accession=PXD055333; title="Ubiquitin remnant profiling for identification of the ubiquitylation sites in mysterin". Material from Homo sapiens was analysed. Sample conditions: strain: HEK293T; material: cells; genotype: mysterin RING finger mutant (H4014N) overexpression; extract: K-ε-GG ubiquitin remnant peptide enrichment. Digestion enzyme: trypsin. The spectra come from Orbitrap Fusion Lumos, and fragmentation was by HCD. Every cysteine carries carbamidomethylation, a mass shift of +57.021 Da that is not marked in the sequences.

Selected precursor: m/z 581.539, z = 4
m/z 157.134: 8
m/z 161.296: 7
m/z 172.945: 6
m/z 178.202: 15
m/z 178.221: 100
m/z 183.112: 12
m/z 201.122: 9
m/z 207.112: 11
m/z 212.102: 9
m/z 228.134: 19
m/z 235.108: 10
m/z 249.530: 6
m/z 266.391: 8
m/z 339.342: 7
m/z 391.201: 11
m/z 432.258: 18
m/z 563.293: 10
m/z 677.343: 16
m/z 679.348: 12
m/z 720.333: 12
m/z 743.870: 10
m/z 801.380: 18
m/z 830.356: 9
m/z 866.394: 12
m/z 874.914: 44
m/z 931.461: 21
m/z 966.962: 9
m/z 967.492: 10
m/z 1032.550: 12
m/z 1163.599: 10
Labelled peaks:
183.112	SI-H2O internal
201.122	SI internal
207.112	YA-CO internal
228.134	b2
235.108	YA internal
391.201	b3
432.258	y4
563.293	y5
677.343	y6
679.348	y11^2
743.870	y12^2
801.380	y13^2
866.394	y14-NH3^2
874.914	y14^2
931.461	y15^2
966.962	y16^2
1032.550	y8
1163.599	y9
Candidate sequences:
1) LNYAIFDEGHMLK[+114.0429]NMGSIR [99%]
PTMs: a diglycine remnant of ubiquitin on K13
Chemical formula: C101H159N29O30S2
Intensity explained: 57%
Bonds covered: 12 of 18
From protein: SWI/SNF-related matrix-associated actin-dependent regulator of chromatin subfamily A containing DEAD/H box 1 (SMARCAD1, Q9H4L7)
Position in protein: 622-640
Taxon: Homo sapiens
Precursor neutral mass: 2322.127 Da